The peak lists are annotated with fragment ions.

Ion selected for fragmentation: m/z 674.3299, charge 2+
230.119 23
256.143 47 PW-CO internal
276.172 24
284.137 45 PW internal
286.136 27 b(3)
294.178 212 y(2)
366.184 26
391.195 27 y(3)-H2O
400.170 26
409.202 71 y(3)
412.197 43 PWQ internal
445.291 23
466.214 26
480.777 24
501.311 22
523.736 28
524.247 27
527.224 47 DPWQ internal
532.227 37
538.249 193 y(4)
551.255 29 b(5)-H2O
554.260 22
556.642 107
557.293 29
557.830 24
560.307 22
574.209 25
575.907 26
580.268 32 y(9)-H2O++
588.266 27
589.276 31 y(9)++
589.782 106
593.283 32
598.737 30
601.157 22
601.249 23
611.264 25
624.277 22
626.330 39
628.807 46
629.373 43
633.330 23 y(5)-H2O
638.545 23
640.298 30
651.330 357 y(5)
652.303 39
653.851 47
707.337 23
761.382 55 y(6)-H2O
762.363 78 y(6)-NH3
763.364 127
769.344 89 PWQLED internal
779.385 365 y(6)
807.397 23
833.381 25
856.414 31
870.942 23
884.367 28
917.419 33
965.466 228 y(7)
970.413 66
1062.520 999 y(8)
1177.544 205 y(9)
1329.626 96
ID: GLDPWQLEDFK, firm, 99%
Molecular formula: C63H90N14O19 | Monoisotopic mass: 1346.6507 Da | Error: -4.0 ppm | Matched intensity: 67% | Bonds covered: 8 of 10 | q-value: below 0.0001 | From protein: NLR family pyrin domain containing 13 (NLRP13, G3MYV6) | Protein's organism: Bos taurus | Observed mass: 1346.645 Da

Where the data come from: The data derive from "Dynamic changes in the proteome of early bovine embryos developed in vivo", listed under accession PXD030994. Taxonomy: Bos taurus. Proteins were subjected to digestion with trypsin. Spectra were acquired on timsTOF Pro.